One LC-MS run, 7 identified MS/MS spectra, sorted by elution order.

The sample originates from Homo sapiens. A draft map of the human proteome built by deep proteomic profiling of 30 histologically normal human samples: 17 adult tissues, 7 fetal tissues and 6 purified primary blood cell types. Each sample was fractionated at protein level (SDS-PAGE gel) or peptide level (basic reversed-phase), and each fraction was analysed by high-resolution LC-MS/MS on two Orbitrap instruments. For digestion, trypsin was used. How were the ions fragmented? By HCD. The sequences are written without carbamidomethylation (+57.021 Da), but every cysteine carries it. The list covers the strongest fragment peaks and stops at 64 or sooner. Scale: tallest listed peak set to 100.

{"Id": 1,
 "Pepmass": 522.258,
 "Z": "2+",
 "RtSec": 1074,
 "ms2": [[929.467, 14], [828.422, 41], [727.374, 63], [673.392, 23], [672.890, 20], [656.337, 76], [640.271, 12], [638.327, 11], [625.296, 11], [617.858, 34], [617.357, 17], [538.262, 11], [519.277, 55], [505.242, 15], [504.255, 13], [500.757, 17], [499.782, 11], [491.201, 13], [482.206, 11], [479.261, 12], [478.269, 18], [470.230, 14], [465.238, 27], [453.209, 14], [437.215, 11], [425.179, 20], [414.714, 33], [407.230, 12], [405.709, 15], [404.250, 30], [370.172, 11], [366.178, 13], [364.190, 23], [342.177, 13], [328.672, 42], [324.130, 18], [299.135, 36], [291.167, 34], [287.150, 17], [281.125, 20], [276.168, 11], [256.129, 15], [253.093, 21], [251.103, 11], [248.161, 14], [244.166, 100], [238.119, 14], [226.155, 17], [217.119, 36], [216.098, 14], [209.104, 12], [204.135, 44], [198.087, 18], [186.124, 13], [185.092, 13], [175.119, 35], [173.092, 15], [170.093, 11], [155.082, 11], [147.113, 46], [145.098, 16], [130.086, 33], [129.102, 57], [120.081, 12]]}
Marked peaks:
129.102,y1-18
130.086,y1-17
145.098,internal TA-28
147.113,y1
155.082,internal TA-18
173.092,internal TA
186.124,y2-18
198.087,b2-18
204.135,y2
209.104,internal AH
216.098,b2
253.093,internal HD
291.167,y3
299.135,b3-18
324.130,internal AHD
328.672,y6^2
364.190,y7^2
366.178,internal HDL
370.172,b4-18
404.250,y4
405.709,y8-18^2
414.714,y8^2
425.179,internal TAHD
437.215,internal AHDL
453.209,internal HDLS
465.238,y9^2
519.277,y5
638.327,y6-18
640.271,b6
656.337,y6
727.374,y7
828.422,y8
929.467,y9
Putative peptide: (carb)-ATTAHDLSGK (prob. 99%)
Matched intensity: 60%
Bond coverage: 9 of 9
Species: Homo sapiens

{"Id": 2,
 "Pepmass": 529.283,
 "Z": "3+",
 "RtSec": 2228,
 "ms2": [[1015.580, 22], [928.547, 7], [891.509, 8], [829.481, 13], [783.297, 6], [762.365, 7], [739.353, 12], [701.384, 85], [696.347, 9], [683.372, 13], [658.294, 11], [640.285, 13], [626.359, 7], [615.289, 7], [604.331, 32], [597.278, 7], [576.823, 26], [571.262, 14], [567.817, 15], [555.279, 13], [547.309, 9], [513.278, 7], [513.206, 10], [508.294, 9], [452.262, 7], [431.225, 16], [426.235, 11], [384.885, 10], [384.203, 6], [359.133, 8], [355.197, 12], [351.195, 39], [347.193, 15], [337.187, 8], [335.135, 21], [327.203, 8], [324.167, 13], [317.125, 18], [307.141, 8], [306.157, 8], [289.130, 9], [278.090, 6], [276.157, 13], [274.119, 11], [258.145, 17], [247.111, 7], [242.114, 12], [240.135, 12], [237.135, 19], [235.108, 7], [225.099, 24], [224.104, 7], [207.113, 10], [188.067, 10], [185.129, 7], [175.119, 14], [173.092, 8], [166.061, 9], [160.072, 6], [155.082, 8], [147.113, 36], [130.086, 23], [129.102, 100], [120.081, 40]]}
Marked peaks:
120.081,imm F
129.102,y1-18
130.086,y1-17
147.113,y1
155.082,internal PG
160.072,a2
185.129,internal LA
188.067,b2
207.113,internal SF-28
224.104,internal PGS-18
225.099,internal HS
235.108,internal SF
237.135,internal VH
242.114,internal PGS
258.145,y2-18
276.157,y2
306.157,internal VHS-18
307.141,a3
317.125,b3-18
324.167,internal VHS
335.135,b3
347.193,y3
351.195,y7^2
355.197,internal PGSL
384.203,internal FVH
426.235,internal PGSLA
452.262,internal HSVK
508.294,y10^2
547.309,y5
555.279,b11-17^2
567.817,y11-18^2
571.262,b5
576.823,y11^2
604.331,y6
626.359,y12^2
640.285,b6-18
658.294,b6
683.372,y7-18
701.384,y7
739.353,b7-18
829.481,y8
928.547,y9
1015.580,y10
Putative peptide: (carb)-GSFVHSVKPGSLAEK (prob. 99%)
Matched intensity: 81%
Bond coverage: 12 of 14
Species: Homo sapiens

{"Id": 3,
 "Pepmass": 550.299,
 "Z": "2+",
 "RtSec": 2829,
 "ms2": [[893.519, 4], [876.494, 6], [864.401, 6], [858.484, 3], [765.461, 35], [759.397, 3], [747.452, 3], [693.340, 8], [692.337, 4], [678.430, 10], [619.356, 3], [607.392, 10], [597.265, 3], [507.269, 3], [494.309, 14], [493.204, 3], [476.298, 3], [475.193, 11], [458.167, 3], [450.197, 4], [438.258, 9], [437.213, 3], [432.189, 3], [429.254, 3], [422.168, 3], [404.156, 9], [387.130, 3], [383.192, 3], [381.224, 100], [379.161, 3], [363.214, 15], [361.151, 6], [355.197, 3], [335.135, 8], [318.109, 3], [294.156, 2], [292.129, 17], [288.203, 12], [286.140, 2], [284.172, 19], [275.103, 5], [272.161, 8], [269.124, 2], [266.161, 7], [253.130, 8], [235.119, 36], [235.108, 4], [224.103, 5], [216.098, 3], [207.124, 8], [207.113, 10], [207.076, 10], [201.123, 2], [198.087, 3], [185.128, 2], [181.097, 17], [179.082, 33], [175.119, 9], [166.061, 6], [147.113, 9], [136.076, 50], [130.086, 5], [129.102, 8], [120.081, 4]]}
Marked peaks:
129.102,y1-18
130.086,y1-17
136.076,imm Y
147.113,y1
179.082,a1
185.128,internal AL
198.087,internal QS-18
207.076,b1
207.124,internal PH-28
216.098,internal QS
235.119,internal PH
266.161,y2-18
272.161,internal SAL
284.172,y2
318.109,b2-17
335.135,b2
363.214,y3-18
381.224,y3
404.156,b3-18
422.168,b3
438.258,y8-18^2
475.193,b4-18
476.298,y4-18
493.204,b4
494.309,y4
607.392,y5
678.430,y6
747.452,y7-18
765.461,y7
876.494,y8-17
893.519,y8
Putative peptide: (carb)-YQSALLPHK (prob. 99%)
Matched intensity: 72%
Bond coverage: 8 of 8
Species: Homo sapiens

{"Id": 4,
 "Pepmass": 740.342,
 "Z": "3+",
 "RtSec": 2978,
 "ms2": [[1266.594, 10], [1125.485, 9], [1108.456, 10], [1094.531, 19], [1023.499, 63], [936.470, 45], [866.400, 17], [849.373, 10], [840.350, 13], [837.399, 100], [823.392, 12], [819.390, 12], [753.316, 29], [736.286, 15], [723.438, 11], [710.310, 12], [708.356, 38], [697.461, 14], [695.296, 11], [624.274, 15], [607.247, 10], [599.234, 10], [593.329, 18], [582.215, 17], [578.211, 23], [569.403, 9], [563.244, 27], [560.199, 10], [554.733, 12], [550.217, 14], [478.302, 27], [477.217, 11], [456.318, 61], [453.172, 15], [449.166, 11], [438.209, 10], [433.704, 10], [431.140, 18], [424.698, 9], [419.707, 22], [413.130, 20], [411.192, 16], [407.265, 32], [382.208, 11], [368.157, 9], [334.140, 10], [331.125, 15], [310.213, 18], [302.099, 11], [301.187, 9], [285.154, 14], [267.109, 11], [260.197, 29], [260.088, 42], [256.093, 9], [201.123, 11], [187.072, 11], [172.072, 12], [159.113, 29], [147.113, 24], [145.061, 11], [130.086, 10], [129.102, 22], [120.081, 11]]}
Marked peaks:
120.081,imm F
129.102,y1-18
130.086,y1-17
145.061,internal SG
147.113,y1
187.072,internal AD
201.123,internal LS
260.088,internal SGD
260.197,y2
267.109,internal HE
302.099,internal DDA
331.125,internal SGDA
334.140,internal DAF
368.157,b6-18^2
407.265,y3
424.698,b7-18^2
431.140,internal EDDA
433.704,b7^2
438.209,b3
449.166,internal DDAF
453.172,internal HEAD
477.217,b8^2
478.302,y4
554.733,b10-17^2
563.244,b10^2
593.329,y5
607.247,b5-17
624.274,b5
708.356,y6
736.286,b6-17
753.316,b6
819.390,y7-18
837.399,y7
849.373,b7-17
866.400,b7
936.470,y8
1023.499,y9
1094.531,y10
1108.456,b10-17
1125.485,b10
1266.594,y12
Putative peptide: (carb)-KHEADELSGDASVEDDAFIK (prob. 99%)
Matched intensity: 69%
Bond coverage: 15 of 19
Species: Homo sapiens

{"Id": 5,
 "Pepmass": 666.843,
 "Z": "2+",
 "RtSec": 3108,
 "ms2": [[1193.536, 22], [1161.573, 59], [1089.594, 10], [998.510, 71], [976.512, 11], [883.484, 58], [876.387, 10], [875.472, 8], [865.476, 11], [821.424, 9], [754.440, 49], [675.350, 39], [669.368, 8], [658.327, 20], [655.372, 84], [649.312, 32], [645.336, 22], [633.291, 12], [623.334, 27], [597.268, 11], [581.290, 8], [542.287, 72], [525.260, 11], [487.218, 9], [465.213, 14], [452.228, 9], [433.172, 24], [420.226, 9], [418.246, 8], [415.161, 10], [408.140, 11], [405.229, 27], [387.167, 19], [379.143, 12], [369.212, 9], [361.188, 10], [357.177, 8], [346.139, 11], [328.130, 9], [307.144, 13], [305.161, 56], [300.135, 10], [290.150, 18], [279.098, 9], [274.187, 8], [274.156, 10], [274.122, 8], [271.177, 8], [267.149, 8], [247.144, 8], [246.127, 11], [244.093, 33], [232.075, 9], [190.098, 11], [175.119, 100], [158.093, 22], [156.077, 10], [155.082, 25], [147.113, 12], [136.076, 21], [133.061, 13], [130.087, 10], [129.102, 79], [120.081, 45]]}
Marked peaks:
136.076,imm Y
158.093,y1-17
175.119,y1
274.187,y2
279.098,internal YD
369.212,y6-17^2
405.229,y3
408.140,internal YDE
433.172,b3-17
525.260,y4-17
542.287,y4
581.290,y9^2
655.372,y5
658.327,precursor-17^2
754.440,y6
865.476,y7-18
883.484,y7
998.510,y8
1161.573,y9
Putative peptide: (carb)-KYDEVLHMVR (prob. 99%)
Matched intensity: 48%
Bond coverage: 9 of 9
Species: Homo sapiens

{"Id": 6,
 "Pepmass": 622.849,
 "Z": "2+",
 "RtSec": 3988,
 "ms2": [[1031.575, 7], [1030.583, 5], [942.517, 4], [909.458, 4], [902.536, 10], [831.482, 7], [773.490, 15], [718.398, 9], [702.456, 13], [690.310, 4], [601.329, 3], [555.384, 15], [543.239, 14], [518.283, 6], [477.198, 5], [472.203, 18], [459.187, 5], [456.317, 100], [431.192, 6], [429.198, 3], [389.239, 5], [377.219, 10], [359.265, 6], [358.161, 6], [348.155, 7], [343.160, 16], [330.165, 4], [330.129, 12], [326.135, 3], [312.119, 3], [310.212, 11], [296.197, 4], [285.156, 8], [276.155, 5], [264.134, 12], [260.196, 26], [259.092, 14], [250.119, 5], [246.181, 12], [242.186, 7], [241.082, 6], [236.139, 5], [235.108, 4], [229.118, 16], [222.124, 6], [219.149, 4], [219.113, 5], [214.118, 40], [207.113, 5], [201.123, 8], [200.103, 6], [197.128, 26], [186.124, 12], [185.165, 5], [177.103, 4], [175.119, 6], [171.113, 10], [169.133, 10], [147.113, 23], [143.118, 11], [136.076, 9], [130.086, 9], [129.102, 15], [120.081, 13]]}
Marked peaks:
120.081,imm F
129.102,y1-18
130.086,y1-17
147.113,y1
169.133,internal VP-28
186.124,a2
197.128,internal VP
201.123,internal VE-28
214.118,b2
219.113,internal AF
229.118,internal VE
241.082,internal EE-18
242.186,y2-18
259.092,internal EE
260.196,y2
296.197,internal VPV
310.212,internal PVI
312.119,internal EEA-18
330.129,internal EEA
343.160,b3
348.155,internal EAF
358.161,internal VEE
359.265,y3
429.198,internal VEEA
456.317,y4
472.203,b4
477.198,internal EEAF
543.239,b5
555.384,y5
690.310,b6
702.456,y6
773.490,y7
902.536,y8
1031.575,y9
Putative peptide: (carb)-AVEEAFVPVIK (prob. 99%)
Matched intensity: 73%
Bond coverage: 9 of 10

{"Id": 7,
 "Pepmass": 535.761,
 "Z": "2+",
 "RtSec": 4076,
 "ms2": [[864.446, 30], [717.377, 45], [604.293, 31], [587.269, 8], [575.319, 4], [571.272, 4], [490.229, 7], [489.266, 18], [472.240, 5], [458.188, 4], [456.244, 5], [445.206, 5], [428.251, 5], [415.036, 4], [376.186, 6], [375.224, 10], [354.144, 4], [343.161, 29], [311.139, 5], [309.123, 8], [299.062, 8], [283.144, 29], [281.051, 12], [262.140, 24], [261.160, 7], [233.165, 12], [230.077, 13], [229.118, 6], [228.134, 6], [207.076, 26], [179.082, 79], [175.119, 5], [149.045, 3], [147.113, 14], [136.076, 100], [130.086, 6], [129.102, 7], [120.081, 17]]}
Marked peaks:
120.081,imm F
129.102,y1-18
130.086,y1-17
136.076,imm Y
147.113,y1
179.082,a1
207.076,b1
228.134,internal NL
229.118,internal LD
230.077,internal DN
233.165,internal FL-28
261.160,internal FL
262.140,y2
343.161,internal LDN
354.144,b2
375.224,y3
376.186,internal FLD
456.244,internal LDNL
458.188,internal DNLD
472.240,y4-17
489.266,y4
490.229,internal FLDN
587.269,y5-17
604.293,y5
717.377,y6
864.446,y7
Putative peptide: (carb)-YFLDNLDK (prob. 99%)
Matched intensity: 85%
Bond coverage: 7 of 7
Species: Homo sapiens